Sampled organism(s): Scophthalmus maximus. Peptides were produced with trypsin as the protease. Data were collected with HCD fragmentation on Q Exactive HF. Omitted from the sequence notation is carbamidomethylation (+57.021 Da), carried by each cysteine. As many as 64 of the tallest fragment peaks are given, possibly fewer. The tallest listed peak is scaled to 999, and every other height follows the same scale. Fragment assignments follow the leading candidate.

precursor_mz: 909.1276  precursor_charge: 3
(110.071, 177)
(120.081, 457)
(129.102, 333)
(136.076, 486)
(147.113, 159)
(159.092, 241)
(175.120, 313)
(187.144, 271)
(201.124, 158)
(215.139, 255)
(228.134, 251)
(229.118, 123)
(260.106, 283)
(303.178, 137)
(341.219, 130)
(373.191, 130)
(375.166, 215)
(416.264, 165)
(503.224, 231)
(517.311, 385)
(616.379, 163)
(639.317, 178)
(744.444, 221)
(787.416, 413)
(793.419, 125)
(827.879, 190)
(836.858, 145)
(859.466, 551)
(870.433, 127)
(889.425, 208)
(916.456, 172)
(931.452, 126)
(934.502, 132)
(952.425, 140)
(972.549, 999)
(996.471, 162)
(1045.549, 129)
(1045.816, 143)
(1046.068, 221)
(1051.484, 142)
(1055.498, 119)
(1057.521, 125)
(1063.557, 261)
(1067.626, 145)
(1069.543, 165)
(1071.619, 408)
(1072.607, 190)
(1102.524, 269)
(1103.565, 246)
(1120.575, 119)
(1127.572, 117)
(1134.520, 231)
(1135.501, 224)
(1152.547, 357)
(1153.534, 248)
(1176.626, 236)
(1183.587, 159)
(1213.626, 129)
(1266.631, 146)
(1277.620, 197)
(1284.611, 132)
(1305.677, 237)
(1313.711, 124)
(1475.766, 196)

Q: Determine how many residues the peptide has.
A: Number of residues: 23.

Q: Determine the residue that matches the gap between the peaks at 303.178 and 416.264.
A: Observed 113.086, residue mass 113.084, matched to leucine or isoleucine (L/I).

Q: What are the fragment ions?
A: Y immonium 136.08 | y1 175.12 | internal TL-CO 187.14 | internal VT 201.12 | internal TL 215.14 | b2 228.13 | internal LD 229.12 | y2 303.18 | b3 341.22 | internal PYN 375.17 | y3 416.26 | internal PYNQ 503.22 | y4 517.31 | y5 616.38 | y6 744.44 | y13(2+) 787.42 | y7 859.47 | y8 972.55 | b9 1051.48 | y9 1071.62 | b10-H2O 1134.52 | b10-NH3 1135.50 | y11 1313.71

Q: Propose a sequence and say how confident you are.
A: LNLYM(+15.99)EGDVTPYNQVLDQVTLQR (0.90)